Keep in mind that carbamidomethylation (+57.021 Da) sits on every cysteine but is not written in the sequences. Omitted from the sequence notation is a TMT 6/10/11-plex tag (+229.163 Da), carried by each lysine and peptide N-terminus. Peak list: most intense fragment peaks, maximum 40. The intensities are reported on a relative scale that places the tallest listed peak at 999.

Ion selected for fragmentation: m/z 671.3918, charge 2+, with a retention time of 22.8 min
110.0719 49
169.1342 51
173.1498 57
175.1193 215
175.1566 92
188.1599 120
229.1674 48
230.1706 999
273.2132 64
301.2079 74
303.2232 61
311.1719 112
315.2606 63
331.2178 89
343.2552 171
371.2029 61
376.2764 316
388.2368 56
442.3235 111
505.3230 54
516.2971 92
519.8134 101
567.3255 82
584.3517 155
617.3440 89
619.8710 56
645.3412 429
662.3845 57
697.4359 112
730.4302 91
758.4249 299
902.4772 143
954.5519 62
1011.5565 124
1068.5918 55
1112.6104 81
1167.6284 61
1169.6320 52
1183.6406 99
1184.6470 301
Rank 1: TGQEIPVNVR - 99%
Mods: only the fixed ones; Calculated mass: 1340.7615 Da; Intensity explained: 60%; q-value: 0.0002; Protein match: Cytosolic non-specific dipeptidase (CNDP2, Q96KP4); Protein positions: 150-159
Annotated peaks:
110.0719 49 none
169.1342 51 none
173.1498 57 none
175.1193 215 y(1)
175.1566 92 none
188.1599 120 none
229.1674 48 none
230.1706 999 cleaved tag
273.2132 64 none
301.2079 74 none
303.2232 61 a(1)
311.1719 112 internal PVN
315.2606 63 none
331.2178 89 b(1)
343.2552 171 none
371.2029 61 y(3)-NH3
376.2764 316 none
388.2368 56 b(2)
442.3235 111 none
505.3230 54 none
516.2971 92 b(3)
519.8134 101 none
567.3255 82 y(5)-NH3
584.3517 155 y(5)
617.3440 89 a(4)
619.8710 56 none
645.3412 429 b(4)
662.3845 57 p-H2O++
697.4359 112 y(6)
730.4302 91 a(5)
758.4249 299 b(5)
902.4772 143 none
954.5519 62 b(7)
1011.5565 124 y(9)
1068.5918 55 b(8)
1112.6104 81 none
1167.6284 61 none
1169.6320 52 none
1183.6406 99 none
1184.6470 301 none

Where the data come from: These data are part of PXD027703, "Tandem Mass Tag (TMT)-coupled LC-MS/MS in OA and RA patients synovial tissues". Sample: Homo sapiens. Conditions of this sample: run type: fraction series; material: synovial tissue; mixed groups: rheumatoid arthritis pools and osteoarthritis pools; extract: high pH reversed-phase peptide fraction. Proteolysis: trypsin. The instrument in this experiment was Q Exactive; ions were fragmented by HCD.